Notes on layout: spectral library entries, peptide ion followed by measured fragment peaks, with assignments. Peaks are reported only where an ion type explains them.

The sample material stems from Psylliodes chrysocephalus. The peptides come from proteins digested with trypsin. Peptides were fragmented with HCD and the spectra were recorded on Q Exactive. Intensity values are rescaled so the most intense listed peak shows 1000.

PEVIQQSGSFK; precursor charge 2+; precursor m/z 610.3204
```text
peak 86.097 61 = imm(L/I)
peak 101.071 15 = imm(Q)
peak 120.081 46 = imm(F)
peak 129.102 105 = y1-H2O
peak 130.086 63 = y1-NH3
peak 147.113 124 = y1
peak 199.108 427 = a2
peak 227.103 1000 = b2
peak 242.148 15 = int. IQ
peak 257.125 13 = int. QQ
peak 294.181 61 = y2
peak 298.176 13 = a3
peak 326.171 549 = b3
peak 341.218 43 = int. VIQ
peak 381.212 37 = y3
peak 438.233 49 = y4
peak 439.253 89 = b4
peak 525.267 140 = y5
peak 567.311 32 = b5
peak 601.317 52 = parent-H2O 2+
peak 601.805 61 = parent-NH3 2+
peak 635.309 14 = y6-H2O
peak 636.295 44 = y6-NH3
peak 653.323 135 = y6
peak 763.373 39 = y7-H2O
peak 764.361 148 = y7-NH3
peak 781.383 219 = y7
peak 894.467 370 = y8
peak 976.507 18 = y9-NH3
peak 993.535 313 = y9
peak 1104.563 14 = y10-H2O
peak 1122.583 169 = y10
```
Conf.: 99%

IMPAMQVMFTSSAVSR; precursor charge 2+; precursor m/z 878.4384
```text
peak 175.119 200 = y1
peak 217.137 384 = a2
peak 245.132 146 = b2
peak 300.137 239 = int. MPA
peak 428.196 495 = int. PAMQ
peak 527.265 397 = int. PAMQV
peak 606.323 181 = y6
peak 658.304 158 = int. PAMQVM
peak 707.372 311 = y7
peak 756.370 642 = y14 2+
peak 854.436 538 = y8
peak 985.478 1000 = y9
peak 1084.544 818 = y10
peak 1212.604 464 = y11
peak 1343.642 338 = y12
peak 1511.742 367 = y14
```
Conf.: 90%

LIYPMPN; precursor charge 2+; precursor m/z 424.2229
```text
peak 70.066 395 = imm(P)
peak 86.097 1000 = imm(L/I)
peak 87.056 35 = imm(N)
peak 104.053 193 = imm(M)
peak 133.061 103 = y1
peak 136.076 116 = imm(Y)
peak 199.180 241 = a2
peak 213.087 171 = y2-NH3
peak 227.176 178 = b2
peak 230.114 667 = y2
peak 261.124 111 = int. YP
peak 390.237 48 = b3
peak 392.165 47 = int. YPM
peak 487.296 90 = b4
```
Conf.: 90%

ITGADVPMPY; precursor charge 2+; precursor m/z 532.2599
```text
peak 86.097 148 = imm(L/I)
peak 104.053 51 = imm(M)
peak 136.076 21 = imm(Y)
peak 187.144 61 = a2
peak 201.106 16 = int. PM-CO
peak 215.139 58 = b2
peak 229.100 50 = int. PM
peak 244.093 36 = int. GAD
peak 279.134 1000 = y2
peak 312.156 17 = int. DVP
peak 343.161 17 = int. GADV
peak 345.141 61 = int. TGAD
peak 440.211 42 = b5-H2O
peak 458.224 32 = b5
peak 507.226 22 = y4
peak 529.300 35 = a6
peak 539.281 21 = b6-H2O
peak 557.294 65 = b6
peak 654.342 17 = b7
peak 785.391 18 = b8
```
Conf.: 98%